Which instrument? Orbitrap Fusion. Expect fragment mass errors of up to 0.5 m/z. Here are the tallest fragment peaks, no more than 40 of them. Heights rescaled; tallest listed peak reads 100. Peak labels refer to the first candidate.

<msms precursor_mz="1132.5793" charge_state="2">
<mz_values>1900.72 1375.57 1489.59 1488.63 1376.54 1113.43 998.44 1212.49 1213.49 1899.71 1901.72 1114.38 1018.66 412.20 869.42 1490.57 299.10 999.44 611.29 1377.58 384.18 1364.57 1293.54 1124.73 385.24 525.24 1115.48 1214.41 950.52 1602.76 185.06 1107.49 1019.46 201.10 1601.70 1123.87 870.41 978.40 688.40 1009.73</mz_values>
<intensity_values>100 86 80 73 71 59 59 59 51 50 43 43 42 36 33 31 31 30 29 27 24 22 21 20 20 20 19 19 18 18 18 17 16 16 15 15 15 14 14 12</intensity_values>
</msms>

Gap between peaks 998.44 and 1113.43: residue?
Difference 114.99, in line with aspartate (D) (residue mass 115.03).

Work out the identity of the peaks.
m/z 185.06: y1
m/z 611.29: y5
m/z 869.42: y8
m/z 998.44: y9
m/z 1113.43: y10
m/z 1212.49: y11
m/z 1375.57: y12
m/z 688.40: y12++
m/z 1488.63: y13
m/z 1601.70: y14
m/z 1899.71: y17
m/z 950.52: y17++
m/z 1018.66: y18++
m/z 1009.73: y18-H2O++
m/z 201.10: a2
m/z 870.41: y8 isotope
m/z 999.44: y9 isotope
m/z 1114.38: y10 isotope
m/z 1213.49: y11 isotope
m/z 1376.54: y12 isotope
m/z 1489.59: y13 isotope
m/z 1602.76: y14 isotope

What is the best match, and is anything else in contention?
DLK[Label:13C(6)15N(2)]PSNILYVDESGNPESIR[Label:13C(6)15N(4)]
Probability correct: 99%
Next best: nothing close

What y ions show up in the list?
y1, y5, y8, y9, y10, y11, y12, y13, y14, y17 and y18.

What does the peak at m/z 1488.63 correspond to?
That peak, m/z 1488.63, is y13: the last 13 residues (LYVDESGNPESIR), charge 1+.

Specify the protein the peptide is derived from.
Ribosomal protein S6 kinase alpha-3 (RPS6KA3, P51812), residues 539 to 558.